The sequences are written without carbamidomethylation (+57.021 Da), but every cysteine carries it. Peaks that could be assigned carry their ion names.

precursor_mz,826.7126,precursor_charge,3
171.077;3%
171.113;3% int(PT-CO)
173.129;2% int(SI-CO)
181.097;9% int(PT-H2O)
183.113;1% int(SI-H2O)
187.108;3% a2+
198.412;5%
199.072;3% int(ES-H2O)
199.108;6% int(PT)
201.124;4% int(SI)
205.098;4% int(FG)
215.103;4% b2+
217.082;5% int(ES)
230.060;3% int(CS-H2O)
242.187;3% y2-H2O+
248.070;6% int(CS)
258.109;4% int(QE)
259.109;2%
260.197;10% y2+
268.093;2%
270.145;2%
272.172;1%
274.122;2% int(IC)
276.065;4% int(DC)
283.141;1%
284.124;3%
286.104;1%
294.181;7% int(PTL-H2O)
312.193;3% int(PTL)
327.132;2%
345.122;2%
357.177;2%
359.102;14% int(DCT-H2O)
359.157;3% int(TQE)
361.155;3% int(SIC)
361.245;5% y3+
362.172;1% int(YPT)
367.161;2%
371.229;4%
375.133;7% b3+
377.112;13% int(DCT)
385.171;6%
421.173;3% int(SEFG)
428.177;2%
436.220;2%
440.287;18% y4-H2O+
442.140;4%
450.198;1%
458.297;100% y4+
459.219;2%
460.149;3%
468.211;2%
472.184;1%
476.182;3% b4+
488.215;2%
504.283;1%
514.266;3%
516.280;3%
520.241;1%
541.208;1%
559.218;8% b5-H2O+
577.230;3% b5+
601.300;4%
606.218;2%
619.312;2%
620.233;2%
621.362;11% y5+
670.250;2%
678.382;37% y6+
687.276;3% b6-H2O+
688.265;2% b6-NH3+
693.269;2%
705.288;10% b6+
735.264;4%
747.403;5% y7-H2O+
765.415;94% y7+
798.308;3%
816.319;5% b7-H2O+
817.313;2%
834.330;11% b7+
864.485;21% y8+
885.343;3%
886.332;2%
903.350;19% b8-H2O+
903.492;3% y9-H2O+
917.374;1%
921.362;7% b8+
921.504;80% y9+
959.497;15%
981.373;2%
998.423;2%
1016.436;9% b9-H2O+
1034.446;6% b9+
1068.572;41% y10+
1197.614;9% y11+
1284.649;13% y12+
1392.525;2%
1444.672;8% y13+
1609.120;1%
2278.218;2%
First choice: VDCTTQESICSEFGVSGYPTLK 99%
Modifications: only the fixed ones
Molecular formula: C105H164N26O39S2
Calculated mass: 2477.1090 Da
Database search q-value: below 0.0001

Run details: Sample origin: Schistosoma mansoni. Experimental condition: material: esophageal fragment; time: adult, 45 days after mouse infection. Protease used: trypsin.